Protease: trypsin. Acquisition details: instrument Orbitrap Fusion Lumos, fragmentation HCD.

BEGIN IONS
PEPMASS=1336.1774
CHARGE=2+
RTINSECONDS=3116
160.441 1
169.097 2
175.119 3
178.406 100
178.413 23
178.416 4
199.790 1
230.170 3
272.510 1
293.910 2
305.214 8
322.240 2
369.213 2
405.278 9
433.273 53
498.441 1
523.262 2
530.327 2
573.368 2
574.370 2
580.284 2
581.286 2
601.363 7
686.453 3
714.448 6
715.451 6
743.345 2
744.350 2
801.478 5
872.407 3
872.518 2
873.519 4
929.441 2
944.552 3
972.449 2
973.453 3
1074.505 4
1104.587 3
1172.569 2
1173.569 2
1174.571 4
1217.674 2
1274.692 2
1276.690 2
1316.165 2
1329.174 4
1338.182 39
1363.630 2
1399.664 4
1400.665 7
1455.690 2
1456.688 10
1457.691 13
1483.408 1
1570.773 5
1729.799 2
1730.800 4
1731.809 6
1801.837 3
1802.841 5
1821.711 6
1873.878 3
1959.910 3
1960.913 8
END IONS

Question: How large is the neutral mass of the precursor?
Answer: Result 2670.340 Da; calc: (m/z − 1.00728) × 2.

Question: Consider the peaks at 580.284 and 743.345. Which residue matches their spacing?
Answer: Between the peaks lies a gap of 163.061, matching tyrosine (Y), for which the residue mass is 163.063.

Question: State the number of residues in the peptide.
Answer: 22 residues in total.

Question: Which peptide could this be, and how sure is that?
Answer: [TMTpro]-QPALSAAC[Carbamidomethyl]LGPEVTTQYGGQYR - 0.99

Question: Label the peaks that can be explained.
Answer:
175.119	y1
305.214	whole tag
369.213	int. PALS
405.278	a1
433.273	b1
523.262	y4
530.327	b2
573.368	a3
580.284	y5
601.363	b3
686.453	a4
714.448	b4
743.345	y6
801.478	b5
872.518	b6
972.449	y8
1172.569	y10
1173.569	y10 iso1
1455.690	y13

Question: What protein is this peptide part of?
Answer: Acylamino-acid-releasing enzyme (APEH, P13798), residues 23 to 44.